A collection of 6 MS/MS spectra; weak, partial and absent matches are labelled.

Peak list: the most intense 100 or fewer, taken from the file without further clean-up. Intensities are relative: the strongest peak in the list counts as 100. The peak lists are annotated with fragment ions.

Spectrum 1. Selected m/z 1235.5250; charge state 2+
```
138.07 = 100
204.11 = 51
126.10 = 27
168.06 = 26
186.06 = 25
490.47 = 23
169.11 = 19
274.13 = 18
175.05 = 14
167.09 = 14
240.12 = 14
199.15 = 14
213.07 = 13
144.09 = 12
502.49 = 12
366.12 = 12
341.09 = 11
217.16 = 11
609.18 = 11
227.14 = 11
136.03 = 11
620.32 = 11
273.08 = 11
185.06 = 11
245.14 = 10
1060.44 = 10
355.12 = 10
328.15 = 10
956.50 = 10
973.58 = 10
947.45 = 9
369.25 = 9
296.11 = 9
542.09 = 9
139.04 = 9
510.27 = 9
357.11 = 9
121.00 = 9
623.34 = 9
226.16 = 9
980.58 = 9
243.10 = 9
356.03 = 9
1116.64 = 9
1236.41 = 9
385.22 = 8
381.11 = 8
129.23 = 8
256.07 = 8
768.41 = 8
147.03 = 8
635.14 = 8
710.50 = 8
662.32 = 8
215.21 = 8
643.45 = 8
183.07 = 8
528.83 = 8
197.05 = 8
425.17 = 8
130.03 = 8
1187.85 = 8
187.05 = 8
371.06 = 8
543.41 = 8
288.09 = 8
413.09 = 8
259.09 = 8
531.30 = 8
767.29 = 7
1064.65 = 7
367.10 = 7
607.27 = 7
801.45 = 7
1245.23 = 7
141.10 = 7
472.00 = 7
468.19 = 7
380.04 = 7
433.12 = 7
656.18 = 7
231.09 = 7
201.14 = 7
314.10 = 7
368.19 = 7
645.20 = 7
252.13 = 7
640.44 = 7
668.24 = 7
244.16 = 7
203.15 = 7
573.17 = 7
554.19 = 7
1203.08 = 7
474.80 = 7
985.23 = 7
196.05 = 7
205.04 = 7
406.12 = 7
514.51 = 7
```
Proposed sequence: none found

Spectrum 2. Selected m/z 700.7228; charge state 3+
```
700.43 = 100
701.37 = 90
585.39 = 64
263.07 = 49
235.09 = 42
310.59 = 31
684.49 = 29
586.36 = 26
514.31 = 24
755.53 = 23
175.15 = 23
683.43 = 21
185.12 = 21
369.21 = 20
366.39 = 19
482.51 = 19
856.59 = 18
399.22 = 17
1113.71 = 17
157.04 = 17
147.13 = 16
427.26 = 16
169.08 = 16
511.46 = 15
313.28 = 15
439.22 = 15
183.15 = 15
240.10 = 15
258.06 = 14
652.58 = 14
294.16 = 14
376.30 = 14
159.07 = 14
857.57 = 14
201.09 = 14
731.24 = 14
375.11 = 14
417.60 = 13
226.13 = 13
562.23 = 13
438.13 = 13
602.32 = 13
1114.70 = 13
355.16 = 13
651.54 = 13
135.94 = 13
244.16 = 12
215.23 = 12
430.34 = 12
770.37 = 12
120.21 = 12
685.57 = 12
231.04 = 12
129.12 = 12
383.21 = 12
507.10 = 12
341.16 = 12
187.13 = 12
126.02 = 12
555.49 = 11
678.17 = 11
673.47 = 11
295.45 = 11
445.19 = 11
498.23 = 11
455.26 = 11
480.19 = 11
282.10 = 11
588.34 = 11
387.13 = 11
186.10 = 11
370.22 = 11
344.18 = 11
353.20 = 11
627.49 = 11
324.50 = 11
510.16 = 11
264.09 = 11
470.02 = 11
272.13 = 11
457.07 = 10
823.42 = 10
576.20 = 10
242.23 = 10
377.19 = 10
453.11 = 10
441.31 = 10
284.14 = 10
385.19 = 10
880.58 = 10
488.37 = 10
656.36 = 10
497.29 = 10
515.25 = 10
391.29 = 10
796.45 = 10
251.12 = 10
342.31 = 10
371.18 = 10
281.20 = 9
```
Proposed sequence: no reliable match

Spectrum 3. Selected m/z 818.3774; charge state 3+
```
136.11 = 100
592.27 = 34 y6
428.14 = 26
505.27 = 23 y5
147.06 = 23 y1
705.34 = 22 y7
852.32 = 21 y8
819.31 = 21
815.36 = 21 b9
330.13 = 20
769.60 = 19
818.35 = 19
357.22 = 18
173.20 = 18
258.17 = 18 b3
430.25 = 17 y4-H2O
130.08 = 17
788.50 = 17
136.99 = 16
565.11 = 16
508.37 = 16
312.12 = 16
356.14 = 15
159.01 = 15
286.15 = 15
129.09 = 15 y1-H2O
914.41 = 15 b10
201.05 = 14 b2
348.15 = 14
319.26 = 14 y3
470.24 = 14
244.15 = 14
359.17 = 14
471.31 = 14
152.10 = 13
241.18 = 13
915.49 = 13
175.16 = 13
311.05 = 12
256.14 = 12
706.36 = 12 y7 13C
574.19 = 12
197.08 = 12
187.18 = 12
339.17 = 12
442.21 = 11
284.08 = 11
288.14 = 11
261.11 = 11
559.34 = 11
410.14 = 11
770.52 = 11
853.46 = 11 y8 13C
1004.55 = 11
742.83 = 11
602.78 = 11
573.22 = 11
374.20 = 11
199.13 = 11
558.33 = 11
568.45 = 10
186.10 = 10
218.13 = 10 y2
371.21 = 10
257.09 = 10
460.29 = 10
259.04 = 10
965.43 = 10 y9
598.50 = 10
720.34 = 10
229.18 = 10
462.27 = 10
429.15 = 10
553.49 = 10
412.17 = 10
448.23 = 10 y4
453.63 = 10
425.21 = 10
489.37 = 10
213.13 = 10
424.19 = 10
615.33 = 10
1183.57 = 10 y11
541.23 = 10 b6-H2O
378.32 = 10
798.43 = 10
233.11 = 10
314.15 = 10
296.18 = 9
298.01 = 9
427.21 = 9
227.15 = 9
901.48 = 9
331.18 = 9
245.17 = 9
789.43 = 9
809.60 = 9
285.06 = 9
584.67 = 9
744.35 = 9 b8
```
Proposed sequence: AEGSDVANAVLDGADCIM(+15.99)LSGETAK, high
Precursor mass error: +0.2 ppm
From protein: Pyruvate kinase PKM (Pkm, P52480)
Location: 343-367
Order taken from the database: A1-E2, S4-N8, L11-A14, D15-C16

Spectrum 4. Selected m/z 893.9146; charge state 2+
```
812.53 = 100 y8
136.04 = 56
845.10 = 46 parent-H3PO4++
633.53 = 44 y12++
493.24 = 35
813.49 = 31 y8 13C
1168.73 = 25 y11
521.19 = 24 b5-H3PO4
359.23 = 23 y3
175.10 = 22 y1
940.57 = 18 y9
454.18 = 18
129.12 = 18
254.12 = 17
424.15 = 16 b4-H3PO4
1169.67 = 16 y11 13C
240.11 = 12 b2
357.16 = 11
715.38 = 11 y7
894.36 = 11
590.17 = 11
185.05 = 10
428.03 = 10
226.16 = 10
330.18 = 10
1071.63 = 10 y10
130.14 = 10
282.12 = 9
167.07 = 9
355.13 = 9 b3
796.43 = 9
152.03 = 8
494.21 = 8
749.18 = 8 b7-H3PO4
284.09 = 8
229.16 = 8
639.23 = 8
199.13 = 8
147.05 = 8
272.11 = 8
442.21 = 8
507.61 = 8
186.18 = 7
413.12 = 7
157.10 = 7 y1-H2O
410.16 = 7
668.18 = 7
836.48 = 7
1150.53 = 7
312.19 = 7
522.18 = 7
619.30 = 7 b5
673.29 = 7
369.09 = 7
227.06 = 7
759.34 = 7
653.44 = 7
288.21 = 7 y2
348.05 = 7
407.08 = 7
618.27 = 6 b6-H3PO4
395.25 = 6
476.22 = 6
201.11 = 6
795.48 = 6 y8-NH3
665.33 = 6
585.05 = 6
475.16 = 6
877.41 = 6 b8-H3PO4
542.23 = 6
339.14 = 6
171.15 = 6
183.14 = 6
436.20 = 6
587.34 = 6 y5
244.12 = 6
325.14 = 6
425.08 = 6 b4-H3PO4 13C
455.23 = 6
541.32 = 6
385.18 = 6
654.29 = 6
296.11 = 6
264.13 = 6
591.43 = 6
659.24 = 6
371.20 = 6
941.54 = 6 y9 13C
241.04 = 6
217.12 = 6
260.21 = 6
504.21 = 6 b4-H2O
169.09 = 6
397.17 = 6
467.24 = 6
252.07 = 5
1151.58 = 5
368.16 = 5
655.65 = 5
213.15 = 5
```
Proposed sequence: (-18.01)-EQDS(+79.97)PPMKPGALDAIR, high
Precursor mass error: +1.4 ppm
From protein: Reticulon-1 (Rtn1, Q8K0T0)
Location: 484-499
Order taken from the database: E1-Q2, G10-A11, L12-D13

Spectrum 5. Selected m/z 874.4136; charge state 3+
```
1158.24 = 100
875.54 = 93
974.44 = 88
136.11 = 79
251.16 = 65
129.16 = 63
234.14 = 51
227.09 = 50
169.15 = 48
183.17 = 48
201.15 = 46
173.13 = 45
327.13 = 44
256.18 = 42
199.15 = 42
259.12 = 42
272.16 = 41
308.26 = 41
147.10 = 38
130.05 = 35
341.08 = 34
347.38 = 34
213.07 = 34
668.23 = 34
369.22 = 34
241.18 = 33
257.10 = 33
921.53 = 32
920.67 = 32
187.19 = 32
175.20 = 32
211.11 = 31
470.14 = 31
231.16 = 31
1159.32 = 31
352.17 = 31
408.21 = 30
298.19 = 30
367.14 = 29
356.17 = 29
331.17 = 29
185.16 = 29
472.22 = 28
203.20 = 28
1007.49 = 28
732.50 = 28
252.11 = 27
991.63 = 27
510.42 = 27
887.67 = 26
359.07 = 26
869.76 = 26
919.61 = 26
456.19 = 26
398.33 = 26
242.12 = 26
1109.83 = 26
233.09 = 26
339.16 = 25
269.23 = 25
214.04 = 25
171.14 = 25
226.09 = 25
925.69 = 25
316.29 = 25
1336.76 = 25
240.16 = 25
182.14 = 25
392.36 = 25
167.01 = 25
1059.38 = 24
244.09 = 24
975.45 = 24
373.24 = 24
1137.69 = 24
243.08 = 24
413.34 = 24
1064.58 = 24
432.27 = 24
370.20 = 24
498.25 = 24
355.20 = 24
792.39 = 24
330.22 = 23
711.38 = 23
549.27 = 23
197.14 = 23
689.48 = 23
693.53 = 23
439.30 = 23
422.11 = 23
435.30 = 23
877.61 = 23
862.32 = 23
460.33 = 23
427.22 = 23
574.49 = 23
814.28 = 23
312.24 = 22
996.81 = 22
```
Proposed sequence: no reliable match

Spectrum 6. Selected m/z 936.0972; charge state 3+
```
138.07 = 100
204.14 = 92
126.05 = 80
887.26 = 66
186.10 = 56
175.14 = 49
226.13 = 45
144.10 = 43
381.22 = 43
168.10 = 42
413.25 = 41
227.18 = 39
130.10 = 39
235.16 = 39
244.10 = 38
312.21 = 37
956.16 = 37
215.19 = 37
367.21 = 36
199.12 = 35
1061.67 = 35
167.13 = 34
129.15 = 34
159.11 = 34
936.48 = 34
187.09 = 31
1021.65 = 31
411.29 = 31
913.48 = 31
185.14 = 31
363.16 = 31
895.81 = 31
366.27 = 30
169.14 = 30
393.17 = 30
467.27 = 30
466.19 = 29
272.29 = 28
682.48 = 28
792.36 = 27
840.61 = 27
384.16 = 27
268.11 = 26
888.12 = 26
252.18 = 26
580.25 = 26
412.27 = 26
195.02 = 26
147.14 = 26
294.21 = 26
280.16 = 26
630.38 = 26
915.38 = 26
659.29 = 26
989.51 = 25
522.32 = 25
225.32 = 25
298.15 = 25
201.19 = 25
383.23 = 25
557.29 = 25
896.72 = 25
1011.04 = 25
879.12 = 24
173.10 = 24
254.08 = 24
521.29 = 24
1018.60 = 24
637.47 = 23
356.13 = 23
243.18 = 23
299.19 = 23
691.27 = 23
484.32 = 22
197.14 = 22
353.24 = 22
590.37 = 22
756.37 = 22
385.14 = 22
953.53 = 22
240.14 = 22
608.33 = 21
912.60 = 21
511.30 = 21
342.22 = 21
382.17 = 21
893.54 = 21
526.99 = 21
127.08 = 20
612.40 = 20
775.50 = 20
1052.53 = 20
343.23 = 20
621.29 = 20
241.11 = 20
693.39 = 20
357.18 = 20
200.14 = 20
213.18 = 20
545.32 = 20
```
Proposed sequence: unassigned

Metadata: Derived from Mus musculus. The mass spectrometer used for acquisition was Orbitrap Fusion Lumos. Fragment tolerance: 0.5 m/z.